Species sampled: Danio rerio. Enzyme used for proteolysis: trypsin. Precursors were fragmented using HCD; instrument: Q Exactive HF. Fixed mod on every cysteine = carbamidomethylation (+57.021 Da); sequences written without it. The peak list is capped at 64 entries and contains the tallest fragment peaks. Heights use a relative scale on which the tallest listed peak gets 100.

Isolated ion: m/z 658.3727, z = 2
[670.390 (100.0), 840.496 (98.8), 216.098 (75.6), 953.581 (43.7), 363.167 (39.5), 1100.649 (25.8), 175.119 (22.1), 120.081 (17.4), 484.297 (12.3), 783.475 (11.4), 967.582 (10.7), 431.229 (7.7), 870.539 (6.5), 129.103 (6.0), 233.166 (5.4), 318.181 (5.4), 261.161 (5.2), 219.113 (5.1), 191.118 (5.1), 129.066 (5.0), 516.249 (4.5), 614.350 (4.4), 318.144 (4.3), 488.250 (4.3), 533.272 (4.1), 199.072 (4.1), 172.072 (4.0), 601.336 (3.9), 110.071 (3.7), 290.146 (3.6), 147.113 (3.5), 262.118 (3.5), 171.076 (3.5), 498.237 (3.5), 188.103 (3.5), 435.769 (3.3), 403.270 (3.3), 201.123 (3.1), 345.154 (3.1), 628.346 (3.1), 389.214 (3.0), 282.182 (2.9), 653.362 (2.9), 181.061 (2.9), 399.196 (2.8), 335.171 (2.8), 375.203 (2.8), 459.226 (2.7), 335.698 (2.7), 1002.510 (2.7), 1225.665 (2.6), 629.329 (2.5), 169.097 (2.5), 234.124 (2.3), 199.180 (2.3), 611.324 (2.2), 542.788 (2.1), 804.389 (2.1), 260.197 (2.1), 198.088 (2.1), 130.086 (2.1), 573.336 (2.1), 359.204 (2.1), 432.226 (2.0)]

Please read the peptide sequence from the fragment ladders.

At charge 2+, a precursor m/z of 658.3727 gives a neutral mass of 1314.731 Da.

The y series goes from the C-terminus, and its starting value is water plus a proton (19.018):
y1 175.119: +156.101 = R
y2 290.146: +115.027 = D
y3 389.214: +99.068 = V
y5 573.336: +184.122 = tentatively A + L/I, order unknown
y6 670.390: +97.054 = P
y7 783.475: +113.085 = L/I
y8 840.496: +57.021 = G
y9 953.581: +113.085 = L/I
y10 1100.649: +147.068 = F
Step from the last y ion to MH+: 215.09 = tentatively N + T, or Q + S, order unknown

The b series is read from the N-terminus and starts from a proton (1.007):
b2 216.098: +215.091 = tentatively N + T, or Q + S, order unknown
b3 363.167: +147.069 = F
b5 533.272: +170.105 = tentatively A + V, or G + L/I, order unknown

Putting the steps together: [gap 215.091]FLGLP[gap 184.122]VDR. This is not a full sequence. L = Leu or Ile.

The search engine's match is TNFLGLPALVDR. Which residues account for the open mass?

Gap 215.091 -> TN (215.091)
Gap 184.122 -> AL (184.121)
Peptide mass: 1314.730 Da (calculated).

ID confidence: 99%
Matched peaks: 120.081 F immonium, 169.097 PA internal, 175.119 y1, 188.103 a2, 198.088 b2-H2O, 199.072 b2-NH3, 216.098 b2, 233.166 FL-CO internal, 234.124 NF-CO internal, 261.161 FL internal, 262.118 NF internal, 282.182 LPA internal, 290.146 y2, 318.181 FLG internal, 335.171 a3, 335.698 y6²⁺, 345.154 b3-H2O, 363.167 b3, 375.203 NFL internal, 389.214 y3, 432.226 NFLG internal, 459.226 b4-NH3, 516.249 b5-NH3, 533.272 b5, 573.336 y5, 628.346 b6-H2O, 629.329 b6-NH3, 653.362 y6-NH3, 670.390 y6, 783.475 y7, 840.496 y8, 953.581 y9, 1100.649 y10